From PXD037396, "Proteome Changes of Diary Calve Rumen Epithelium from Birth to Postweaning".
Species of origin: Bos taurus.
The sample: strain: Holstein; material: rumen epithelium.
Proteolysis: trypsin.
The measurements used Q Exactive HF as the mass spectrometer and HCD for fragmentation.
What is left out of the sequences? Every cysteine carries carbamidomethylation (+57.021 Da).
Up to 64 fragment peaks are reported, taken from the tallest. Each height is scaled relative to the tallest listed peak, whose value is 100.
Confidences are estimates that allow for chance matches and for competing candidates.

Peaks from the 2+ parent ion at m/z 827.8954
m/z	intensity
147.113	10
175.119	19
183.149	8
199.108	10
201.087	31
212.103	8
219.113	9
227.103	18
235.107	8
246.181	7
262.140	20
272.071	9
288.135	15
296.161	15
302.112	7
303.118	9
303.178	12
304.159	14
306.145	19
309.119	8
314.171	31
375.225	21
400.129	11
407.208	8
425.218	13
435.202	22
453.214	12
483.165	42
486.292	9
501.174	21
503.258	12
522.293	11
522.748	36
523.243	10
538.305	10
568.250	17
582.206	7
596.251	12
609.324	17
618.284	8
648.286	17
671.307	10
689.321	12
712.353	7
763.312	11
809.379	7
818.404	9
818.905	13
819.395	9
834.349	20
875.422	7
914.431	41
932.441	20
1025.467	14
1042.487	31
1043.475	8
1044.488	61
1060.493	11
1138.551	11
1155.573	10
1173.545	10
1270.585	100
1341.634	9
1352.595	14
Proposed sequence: EALAPEPLADACGGGAR
Estimated confidence: firm
Mods: only the fixed ones | Molecular formula: C68H111N21O25S | Monoisotopic mass: 1653.7781 Da | Explained intensity: 36% | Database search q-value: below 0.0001 | Organism: Bos taurus | Residues whose order the peaks leave open: E1-A2, P7-L8, A11-G14, G15-A16
Fragment assignments:
175.12  y1
303.18  y3
648.29  y7
763.31  y8
834.35  y9
1044.49  y11
522.75  y11++
1173.55  y12
1270.59  y13
1341.63  y14
671.31  y14++
201.09  b2
314.17  b3
296.16  b3-H2O